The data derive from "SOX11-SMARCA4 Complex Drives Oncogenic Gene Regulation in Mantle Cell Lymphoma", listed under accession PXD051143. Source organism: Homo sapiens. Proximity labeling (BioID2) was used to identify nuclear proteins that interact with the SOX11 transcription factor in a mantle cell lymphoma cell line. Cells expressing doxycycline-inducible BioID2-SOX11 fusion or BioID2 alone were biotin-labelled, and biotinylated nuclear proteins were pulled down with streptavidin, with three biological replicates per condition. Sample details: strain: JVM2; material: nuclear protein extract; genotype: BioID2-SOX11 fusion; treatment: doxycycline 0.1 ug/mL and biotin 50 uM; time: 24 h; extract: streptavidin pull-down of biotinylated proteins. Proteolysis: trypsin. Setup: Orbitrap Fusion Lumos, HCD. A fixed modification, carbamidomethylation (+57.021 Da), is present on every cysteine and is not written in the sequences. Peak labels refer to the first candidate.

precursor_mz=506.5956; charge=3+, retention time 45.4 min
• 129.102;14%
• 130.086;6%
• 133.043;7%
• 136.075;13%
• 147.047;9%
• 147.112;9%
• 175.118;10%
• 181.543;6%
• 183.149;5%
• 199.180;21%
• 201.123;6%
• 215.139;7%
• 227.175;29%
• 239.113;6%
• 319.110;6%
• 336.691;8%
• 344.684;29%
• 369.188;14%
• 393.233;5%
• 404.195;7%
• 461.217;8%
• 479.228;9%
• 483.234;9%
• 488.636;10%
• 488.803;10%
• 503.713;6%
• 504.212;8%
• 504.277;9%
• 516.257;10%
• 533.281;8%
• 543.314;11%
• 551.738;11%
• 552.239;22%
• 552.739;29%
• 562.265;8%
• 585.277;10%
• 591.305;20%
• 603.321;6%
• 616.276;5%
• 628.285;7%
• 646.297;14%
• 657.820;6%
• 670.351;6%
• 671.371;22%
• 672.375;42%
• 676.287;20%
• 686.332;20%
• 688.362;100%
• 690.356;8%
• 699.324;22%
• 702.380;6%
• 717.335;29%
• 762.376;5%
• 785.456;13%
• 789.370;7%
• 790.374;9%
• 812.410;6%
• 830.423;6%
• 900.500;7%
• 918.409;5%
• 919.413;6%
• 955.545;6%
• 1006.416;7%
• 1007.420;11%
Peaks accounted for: y1+ = 175.118; y4+ = 504.277; y5+ = 591.305; y6+ = 688.362; y6++ = 344.684; b2+ = 239.113; b4+ = 483.234; b5+ = 646.297; b6+ = 717.335; b7+ = 830.423; y6-H2O+ = 670.351; b5-H2O+ = 628.285; b6-H2O+ = 699.324; b7-H2O+ = 812.410; internal PFYA = 479.228; Y immonium = 136.075
Peptide: HTPFYALPSSLER
Certainty: almost certain
Mods: none; Share of listed intensity explained: 36%; Bond coverage: 8 of 12; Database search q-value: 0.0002; From protein: YEATS domain-containing protein 2 (YEATS2, Q9ULM3); Residues: 394-406; Neutral mass: 1516.765 Da